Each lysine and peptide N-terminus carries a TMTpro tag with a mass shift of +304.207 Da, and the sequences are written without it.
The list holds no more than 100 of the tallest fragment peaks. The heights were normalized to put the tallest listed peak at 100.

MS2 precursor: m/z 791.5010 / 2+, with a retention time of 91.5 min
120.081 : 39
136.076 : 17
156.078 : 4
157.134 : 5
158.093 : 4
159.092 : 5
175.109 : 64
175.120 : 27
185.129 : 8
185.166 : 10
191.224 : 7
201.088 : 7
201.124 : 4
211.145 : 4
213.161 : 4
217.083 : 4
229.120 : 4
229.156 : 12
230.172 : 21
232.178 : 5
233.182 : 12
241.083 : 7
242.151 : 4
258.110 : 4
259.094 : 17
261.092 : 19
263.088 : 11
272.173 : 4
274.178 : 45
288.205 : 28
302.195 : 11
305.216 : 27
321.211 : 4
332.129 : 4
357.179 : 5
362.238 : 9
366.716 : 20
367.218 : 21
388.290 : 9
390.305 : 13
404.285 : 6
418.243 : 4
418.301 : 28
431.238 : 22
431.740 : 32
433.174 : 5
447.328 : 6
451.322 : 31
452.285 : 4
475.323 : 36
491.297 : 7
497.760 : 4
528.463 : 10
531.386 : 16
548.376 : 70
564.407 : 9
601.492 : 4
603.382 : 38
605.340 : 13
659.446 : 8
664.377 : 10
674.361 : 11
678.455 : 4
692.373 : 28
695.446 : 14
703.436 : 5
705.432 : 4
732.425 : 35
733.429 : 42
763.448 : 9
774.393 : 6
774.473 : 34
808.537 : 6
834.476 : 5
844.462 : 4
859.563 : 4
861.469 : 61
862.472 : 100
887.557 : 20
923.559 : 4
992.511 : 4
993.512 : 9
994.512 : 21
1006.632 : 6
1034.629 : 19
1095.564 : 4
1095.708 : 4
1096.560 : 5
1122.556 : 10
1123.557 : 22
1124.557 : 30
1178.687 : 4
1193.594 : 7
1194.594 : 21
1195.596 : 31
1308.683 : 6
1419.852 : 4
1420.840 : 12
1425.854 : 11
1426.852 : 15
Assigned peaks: y2 548.38 | imm. F 120.08 | b4 774.47 | y1 451.32 | b1 418.30 | tag ion 305.22 | b5 887.56 | b6 1034.63 | b2 531.39 | y3 695.45 | a1 390.31 | b3 659.45 | a6 1006.63 | y4 808.54 | y5 923.56 | a5 859.56
Suggested sequence: LLQDLFPK
Match probability: 0.99
PTMs: only the fixed ones; Chemical formula: C63[13C]14H126N12[15N]4O18; Calculated monoisotopic mass: 1580.9787 Da; Mass error: +5.5 ppm; Cleavages seen: 7 of 7; Residues the ladder does not order: none

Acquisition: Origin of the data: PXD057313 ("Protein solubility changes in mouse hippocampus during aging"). The specimen is from Mus musculus. Experimental condition: run type: fraction series; material: hippocampus; fraction: 27. For digestion, trypsin was used. Instrument: Orbitrap Exploris 480, HCD.